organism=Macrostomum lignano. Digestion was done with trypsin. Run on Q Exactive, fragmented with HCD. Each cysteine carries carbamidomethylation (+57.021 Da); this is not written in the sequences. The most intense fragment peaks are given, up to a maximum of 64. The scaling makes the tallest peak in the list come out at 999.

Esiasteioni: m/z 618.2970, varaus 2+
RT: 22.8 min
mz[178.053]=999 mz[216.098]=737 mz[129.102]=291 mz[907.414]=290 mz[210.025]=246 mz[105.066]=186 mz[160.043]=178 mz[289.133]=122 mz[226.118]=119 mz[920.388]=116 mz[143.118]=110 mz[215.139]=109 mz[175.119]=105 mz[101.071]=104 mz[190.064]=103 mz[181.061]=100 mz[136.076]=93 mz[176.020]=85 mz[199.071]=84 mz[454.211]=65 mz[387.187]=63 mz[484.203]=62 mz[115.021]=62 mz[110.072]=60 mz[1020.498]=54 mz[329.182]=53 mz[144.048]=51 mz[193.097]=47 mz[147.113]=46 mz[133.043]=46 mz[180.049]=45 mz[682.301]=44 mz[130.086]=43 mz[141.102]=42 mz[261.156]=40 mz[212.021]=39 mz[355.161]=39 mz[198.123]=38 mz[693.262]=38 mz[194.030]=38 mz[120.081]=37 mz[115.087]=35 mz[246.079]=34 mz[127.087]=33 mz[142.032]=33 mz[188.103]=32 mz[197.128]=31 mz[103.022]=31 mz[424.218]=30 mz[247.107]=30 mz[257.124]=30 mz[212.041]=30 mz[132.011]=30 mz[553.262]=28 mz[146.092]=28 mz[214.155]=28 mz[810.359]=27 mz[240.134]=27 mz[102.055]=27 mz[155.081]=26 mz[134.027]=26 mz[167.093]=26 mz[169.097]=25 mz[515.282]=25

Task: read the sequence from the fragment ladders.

The precursor ion (m/z 618.2970, charge 2+) has a neutral mass of 1234.579 Da.

y ions: C-terminus first, starting mass water plus a proton (19.018):
y1 147.113: +128.095 = K
y2 261.156: +114.043 = N
y3 424.218: +163.062 = Y
y4 553.262: +129.044 = E
y5 682.301: +129.039 = E
y6 810.359: +128.058 = Q
y7 907.414: +97.055 = P
y8 1020.498: +113.084 = L/I
The last y ion falls 215.09 short of MH+, which corresponds to a gap that may be N + T, or Q + S (this step gives no order)

The b ions, taken from the N-terminus, build up from a proton (1.007):
b2 216.098: +215.091 = a gap that may be N + T, or Q + S (this step gives no order)
b3 329.182: +113.084 = L/I

From these steps alone: [215.091 Da]LPQEEYNK. L stands for leucine or isoleucine, which have the same mass.

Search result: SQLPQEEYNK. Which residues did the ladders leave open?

Gap 215.091 -> SQ (215.091)
Whole peptide: calculated 1234.583 Da, measured 1234.579.

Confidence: very strong, 99%
Matched peaks:
- imm Q, 101.071
- imm E, 102.055
- y1-H2O, 129.102
- y1-NH3, 130.086
- imm Y, 136.076
- y1, 147.113
- a2, 188.103
- b2-NH3, 199.071
- b2, 216.098
- y2, 261.156
- b3, 329.182
- internal PQE, 355.161
- y3, 424.218
- y7^2+, 454.211
- internal PQEE, 484.203
- y4, 553.262
- y5, 682.301
- y6, 810.359
- y7, 907.414
- y8, 1020.498